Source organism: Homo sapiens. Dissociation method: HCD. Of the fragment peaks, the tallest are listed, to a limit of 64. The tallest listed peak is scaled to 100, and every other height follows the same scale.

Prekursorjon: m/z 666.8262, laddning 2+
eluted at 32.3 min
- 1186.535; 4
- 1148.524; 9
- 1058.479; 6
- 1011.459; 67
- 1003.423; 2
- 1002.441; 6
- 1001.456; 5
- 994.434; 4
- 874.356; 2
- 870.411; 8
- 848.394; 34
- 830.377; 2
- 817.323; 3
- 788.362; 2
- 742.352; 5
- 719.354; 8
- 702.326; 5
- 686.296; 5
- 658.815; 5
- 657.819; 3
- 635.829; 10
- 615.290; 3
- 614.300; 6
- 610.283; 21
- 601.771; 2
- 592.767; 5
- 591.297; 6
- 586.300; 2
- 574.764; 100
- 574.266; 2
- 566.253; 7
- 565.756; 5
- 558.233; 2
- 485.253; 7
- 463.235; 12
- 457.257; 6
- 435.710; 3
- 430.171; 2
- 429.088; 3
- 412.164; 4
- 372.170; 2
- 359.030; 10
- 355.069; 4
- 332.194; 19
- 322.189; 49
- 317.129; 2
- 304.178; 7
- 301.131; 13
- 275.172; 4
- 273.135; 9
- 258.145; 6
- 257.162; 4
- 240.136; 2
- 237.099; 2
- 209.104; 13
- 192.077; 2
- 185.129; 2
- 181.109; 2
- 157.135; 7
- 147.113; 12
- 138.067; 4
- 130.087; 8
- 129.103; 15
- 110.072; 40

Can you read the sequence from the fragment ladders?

At charge 2+, a precursor m/z of 666.8262 gives a neutral mass of 1331.638 Da.

y-ion series, C-terminus onward, starting at 19.018 (water plus a proton):
y1 147.113: +128.095 = K
y2 275.172: +128.059 = Q
y3 332.194: +57.022 = G
y4 463.235: +131.041 = M
y5 591.297: +128.062 = Q
y6 719.354: +128.057 = Q
y7 848.394: +129.040 = E
y8 1011.459: +163.065 = Y
y9 1148.524: +137.065 = H
Interval from the last y ion to the full peptide (MH+): 184.12 = tentatively A + L/I, order unknown

The b-ion series, read from the N-terminus, with a start of 1.007 (one proton):
b2 185.129: +184.122 = tentatively A + L/I, order unknown
b3 322.189: +137.060 = H
b4 485.253: +163.064 = Y
b5 614.300: +129.047 = E
b6 742.352: +128.052 = Q
b7 870.411: +128.059 = Q
b8 1001.456: +131.045 = M
b9 1058.479: +57.023 = G
b10 1186.535: +128.056 = Q
Going from the last b ion to the whole peptide (MH+ minus water): 128.10 = K

Together the steps give <184.122>HYEQQMGQK, with each open stretch written as its mass.

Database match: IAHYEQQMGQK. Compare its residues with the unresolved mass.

IA weighs 184.121, for the gap of 184.122.
The whole peptide comes to 1331.629 Da, against 1331.638 measured.

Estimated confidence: confident
What each peak is: 574.764 [y9^2+], 1011.459 [y8], 322.189 [b3], 110.072 [imm(H)], 848.394 [y7], 610.283 [y10^2+], 332.194 [y3], 129.103 [y1-H2O], 209.104 [internal-AH], 301.131 [internal-HY], 463.235 [y4], 147.113 [y1], 1148.524 [y9], 273.135 [internal-HY-CO], 870.411 [b7], 719.354 [y6], 130.087 [y1-NH3], 304.178 [b3-H2O], 566.253 [y9-NH3^2+], 157.135 [a2], 485.253 [b4], 614.300 [b5], 591.297 [y5], 258.145 [y2-NH3], 457.257 [a4], 1058.479 [b9], 565.756 [y9-H2O^2+], 702.326 [y6-NH3], 1001.456 [b8], 742.352 [b6], 994.434 [y8-NH3], 412.164 [internal-HYE-H2O], 1186.535 [b10], 275.172 [y2], 257.162 [y2-H2O], 657.819 [prec-H2O^2+], 435.710 [b7^2+], 185.129 [b2], 430.171 [internal-HYE], 574.266 [y5-NH3], 601.771 [y10-NH3^2+], 181.109 [internal-AH-CO], 317.129 [internal-QMG], 372.170 [internal-AHY], 586.300 [a5], 558.233 [internal-HYEQ]